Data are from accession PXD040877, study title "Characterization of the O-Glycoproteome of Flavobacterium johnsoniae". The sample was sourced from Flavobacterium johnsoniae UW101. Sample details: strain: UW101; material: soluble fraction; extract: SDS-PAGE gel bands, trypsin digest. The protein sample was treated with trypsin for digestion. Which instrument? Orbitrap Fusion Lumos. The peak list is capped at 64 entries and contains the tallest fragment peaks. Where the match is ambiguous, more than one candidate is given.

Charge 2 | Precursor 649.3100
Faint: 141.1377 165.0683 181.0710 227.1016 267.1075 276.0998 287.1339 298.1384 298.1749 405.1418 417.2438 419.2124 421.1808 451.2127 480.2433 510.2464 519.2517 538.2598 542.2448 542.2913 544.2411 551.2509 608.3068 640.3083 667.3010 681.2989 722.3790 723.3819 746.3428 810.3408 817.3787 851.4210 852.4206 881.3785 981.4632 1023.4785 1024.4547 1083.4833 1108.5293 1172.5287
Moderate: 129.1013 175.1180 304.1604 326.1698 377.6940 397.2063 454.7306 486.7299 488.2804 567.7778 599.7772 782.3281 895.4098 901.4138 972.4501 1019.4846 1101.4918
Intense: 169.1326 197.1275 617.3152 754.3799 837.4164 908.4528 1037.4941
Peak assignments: {"a2": 169.13, "y1": 175.12, "b2": 197.13, "internal HE": 267.11, "y2-17": 287.13, "a3": 298.17, "y2": 304.16, "b3": 326.17, "y6(2+)": 377.69, "b4": 397.21, "y3": 417.24, "y7-64(2+)": 419.21, "y7(2+)": 451.21, "y8-64(2+)": 454.73, "b5-64": 480.24, "y8(2+)": 486.73, "y4": 488.28, "y9-64(2+)": 519.25, "y9-18(2+)": 542.24, "b5": 544.24, "y9(2+)": 551.25, "p-64(2+)": 617.32, "p-18(2+)": 640.31, "b6": 681.30, "b7-64": 746.34, "y6": 754.38, "b7": 810.34, "b8-64": 817.38, "y7-64": 837.42, "b8": 881.38, "y7": 901.41, "y8-64": 908.45, "y8": 972.45, "y9-64": 1037.49, "y9-18": 1083.48, "y9": 1101.49, "y10-64": 1108.53, "y10": 1172.53}
Top hit: (+26.02)-VAEAM(+15.99)HEAIER, 85%
Modifications: an acetaldehyde adduct on the N-terminus and oxidation on M5
Mass error: -6.0 ppm
Bond coverage: 10 of 10
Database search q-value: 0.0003
Order not fixed by the main ion series: none